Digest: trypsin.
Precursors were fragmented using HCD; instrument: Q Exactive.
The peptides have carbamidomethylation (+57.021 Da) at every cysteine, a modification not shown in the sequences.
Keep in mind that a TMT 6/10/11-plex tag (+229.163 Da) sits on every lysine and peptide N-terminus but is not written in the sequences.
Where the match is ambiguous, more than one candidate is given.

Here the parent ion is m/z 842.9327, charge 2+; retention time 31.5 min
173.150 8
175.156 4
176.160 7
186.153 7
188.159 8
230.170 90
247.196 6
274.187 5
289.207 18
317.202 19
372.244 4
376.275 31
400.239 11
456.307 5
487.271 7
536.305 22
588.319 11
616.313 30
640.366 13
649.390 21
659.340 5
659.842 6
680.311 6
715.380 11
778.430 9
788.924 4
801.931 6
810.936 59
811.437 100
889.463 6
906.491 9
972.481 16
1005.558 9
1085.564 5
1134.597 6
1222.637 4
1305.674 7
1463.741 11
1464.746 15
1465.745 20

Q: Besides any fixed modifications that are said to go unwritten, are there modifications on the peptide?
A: Yes. To be listed: oxidation on M2.

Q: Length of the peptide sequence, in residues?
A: 10 residues in total.

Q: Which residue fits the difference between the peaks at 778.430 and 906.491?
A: The residue matching the gap of 128.061 is glutamine (Q), residue mass 128.059.

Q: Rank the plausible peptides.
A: SM(+15.99)SEVQELCK (99%)

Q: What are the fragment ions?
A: [(376.275, "y1"), (536.305, "y2"), (649.390, "y3"), (778.430, "y4"), (906.491, "y5"), (1005.558, "y6"), (1134.597, "y7"), (317.202, "b1"), (680.311, "b4"), (889.463, "y5-NH3"), (400.239, "b2-CH4SO"), (487.271, "b3-CH4SO"), (616.313, "b4-CH4SO"), (715.380, "b5-CH4SO"), (972.481, "b7-CH4SO"), (1085.564, "b8-CH4SO"), (289.207, "a1"), (810.936, "precursor-CH4SO++"), (230.170, "whole tag"), (811.437, "precursor-CH4SO++ isotope")]

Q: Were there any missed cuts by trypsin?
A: It has none.